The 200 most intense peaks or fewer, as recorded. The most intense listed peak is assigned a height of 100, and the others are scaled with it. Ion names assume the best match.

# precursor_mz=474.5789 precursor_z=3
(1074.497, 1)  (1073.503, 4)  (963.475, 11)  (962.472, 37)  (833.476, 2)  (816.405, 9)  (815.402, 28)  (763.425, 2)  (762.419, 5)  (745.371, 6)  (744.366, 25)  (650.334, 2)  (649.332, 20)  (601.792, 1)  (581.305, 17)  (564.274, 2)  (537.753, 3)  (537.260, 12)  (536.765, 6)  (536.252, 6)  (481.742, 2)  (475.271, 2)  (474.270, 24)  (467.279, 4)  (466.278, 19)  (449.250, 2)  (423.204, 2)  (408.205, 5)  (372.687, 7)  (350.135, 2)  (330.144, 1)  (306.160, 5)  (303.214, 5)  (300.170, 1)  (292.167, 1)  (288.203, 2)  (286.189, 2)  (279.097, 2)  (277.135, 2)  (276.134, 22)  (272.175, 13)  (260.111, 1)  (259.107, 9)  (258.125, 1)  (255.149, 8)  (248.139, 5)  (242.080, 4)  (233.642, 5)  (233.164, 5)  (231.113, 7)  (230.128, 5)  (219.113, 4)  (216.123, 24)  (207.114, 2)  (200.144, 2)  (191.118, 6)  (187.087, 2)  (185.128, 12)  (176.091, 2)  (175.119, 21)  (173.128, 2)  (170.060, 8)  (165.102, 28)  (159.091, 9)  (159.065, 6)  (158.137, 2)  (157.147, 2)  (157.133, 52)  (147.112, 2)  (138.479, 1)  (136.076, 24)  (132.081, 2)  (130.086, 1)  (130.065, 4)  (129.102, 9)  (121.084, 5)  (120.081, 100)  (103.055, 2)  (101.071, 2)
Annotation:
- 101.07: immonium Q
- 120.08: immonium F
- 121.08: immonium F 13C
- 136.08: immonium Y
- 157.13: a2
- 158.14: a2 13C
- 175.12: y1
- 185.13: b2
- 191.12: int FA-CO
- 219.11: int FA
- 233.64: y3++
- 248.14: int FQ-CO
- 276.13: int FQ
- 277.14: int FQ 13C
- 279.10: int YD
- 286.19: y2-NH3
- 292.17: int YK
- 303.21: y2
- 350.14: int AYD
- 372.69: y5++
- 408.21: y6++
- 423.20: int FQF
- 449.25: y3-NH3
- 466.28: y3
- 467.28: y3 13C
- 481.74: y7++
- 536.77: y8-H2O++
- 537.26: y8-NH3++
- 564.27: y4-NH3
- 581.31: y4
- 744.37: y5
- 745.37: y5 13C
- 815.40: y6
- 816.41: y6 13C
- 962.47: y7
- 963.48: y7 13C
- 1073.50: y8-NH3
- 1074.50: y8-NH3 13C
Likeliest peptide: ALFQFAYDYKR (confidence 99%)
Formula: C69H96N16O17 | Calculated mass: 1420.7139 Da | Bonds covered: 8 of 10 | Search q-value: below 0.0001 | Measured neutral mass: 1420.715 Da | Order not fixed by the main ion series: A1-L2, F3-Q4

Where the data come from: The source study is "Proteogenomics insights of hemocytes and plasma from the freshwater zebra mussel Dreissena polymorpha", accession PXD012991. The sample analysed here came from Dreissena polymorpha. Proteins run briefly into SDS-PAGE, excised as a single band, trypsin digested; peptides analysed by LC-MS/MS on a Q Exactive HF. Protease for the digest: trypsin.